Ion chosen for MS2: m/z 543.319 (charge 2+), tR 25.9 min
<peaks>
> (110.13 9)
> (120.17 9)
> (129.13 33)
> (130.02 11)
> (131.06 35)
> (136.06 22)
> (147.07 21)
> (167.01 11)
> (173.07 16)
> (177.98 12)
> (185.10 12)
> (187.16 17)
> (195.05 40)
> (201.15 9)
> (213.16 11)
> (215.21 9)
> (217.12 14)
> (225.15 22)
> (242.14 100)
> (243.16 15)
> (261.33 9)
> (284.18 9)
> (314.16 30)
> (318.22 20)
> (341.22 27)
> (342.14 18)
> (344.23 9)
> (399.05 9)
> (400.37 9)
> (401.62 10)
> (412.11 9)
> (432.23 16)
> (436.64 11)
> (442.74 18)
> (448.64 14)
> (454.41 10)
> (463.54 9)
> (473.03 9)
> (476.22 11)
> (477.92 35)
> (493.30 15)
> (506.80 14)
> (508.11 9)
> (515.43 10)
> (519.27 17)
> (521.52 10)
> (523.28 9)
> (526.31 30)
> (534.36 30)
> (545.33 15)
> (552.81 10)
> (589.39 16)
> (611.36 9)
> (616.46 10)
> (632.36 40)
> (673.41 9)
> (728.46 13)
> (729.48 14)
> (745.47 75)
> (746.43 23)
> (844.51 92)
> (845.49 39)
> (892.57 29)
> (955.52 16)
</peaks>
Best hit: LQVLSINGNK
P(correct): 0.99
Alternative assignments: none in contention
Elemental formula: C47H84N14O15
Matched intensity: 49%
Bond coverage: 7 of 9
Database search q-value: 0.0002
Protein: Chitinase II (Ccel_2893, B8I887)
Position in protein: 515-524
Taxon: Ruminiclostridium cellulolyticum
Measured neutral mass: 1084.623 Da
Residues the ladder does not order: L1-Q2, G8-N9
Labelled peaks: 129.13 [y1-H2O] | 147.07 [y1] | 225.15 [b2-NH3] | 242.14 [b2] | 318.22 [y3] | 341.22 [b3] | 432.23 [y4] | 454.41 [b4] | 477.92 [y9-H2O^2] | 523.28 [b5-H2O] | 534.36 [prec-H2O^2] | 545.33 [y5] | 632.36 [y6] | 745.47 [y7] | 746.43 [y7 M+1] | 844.51 [y8] | 845.49 [y8 M+1] | 955.52 [y9-NH3]

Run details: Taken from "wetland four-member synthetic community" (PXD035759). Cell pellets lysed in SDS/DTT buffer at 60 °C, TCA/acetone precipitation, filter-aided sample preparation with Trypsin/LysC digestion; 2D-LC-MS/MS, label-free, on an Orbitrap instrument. Proteins were proteolysed with trypsin. Recorded with HCD fragmentation (instrument: LTQ Orbitrap Elite). MS2 resolution: low (0.5 m/z tolerance).